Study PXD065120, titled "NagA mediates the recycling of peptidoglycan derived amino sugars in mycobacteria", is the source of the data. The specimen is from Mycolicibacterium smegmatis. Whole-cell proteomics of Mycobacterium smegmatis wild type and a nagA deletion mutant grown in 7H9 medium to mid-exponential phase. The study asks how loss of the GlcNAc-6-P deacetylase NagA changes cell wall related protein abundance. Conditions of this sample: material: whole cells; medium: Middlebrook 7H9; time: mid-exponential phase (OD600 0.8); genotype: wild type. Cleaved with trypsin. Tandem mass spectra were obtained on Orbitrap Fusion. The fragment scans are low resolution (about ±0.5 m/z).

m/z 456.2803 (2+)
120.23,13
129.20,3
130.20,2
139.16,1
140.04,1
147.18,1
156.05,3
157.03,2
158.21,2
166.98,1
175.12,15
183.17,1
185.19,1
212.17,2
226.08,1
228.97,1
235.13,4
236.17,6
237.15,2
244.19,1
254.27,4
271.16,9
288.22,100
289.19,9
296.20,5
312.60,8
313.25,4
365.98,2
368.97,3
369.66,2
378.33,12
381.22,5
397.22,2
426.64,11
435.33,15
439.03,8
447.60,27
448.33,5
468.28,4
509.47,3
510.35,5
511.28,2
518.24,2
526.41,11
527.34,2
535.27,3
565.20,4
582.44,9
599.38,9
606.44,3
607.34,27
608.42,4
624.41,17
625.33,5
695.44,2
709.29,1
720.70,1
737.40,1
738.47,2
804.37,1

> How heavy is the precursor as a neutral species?
The m/z less the proton mass (1.00728), all multiplied by 2, is 910.546 Da.

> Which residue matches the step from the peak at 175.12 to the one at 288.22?
Taking the difference yields 113.10, in agreement with leucine or isoleucine (L/I), residue mass 113.08.

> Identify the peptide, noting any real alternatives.
RRPVDLR
Assignment confidence: 99%

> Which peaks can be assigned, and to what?
288.22 [y2], 447.60 [prec-18^2], 607.34 [b5-17], 624.41 [b5], 175.12 [y1], 378.33 [y6^2], 599.38 [y5], 582.44 [y5-17], 271.16 [y2-17], 625.33 [b5 13C], 296.20 [b2-17], 313.25 [b2], 608.42 [b5-17 13C], 606.44 [b5-18], 509.47 [b4], 129.20 [a1], 738.47 [y6-17]

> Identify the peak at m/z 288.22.
What appears at m/z 288.22 is y2, namely the last 2 residues (LR), charge 1+.

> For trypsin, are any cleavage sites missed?
The sequence shows 1: after R1.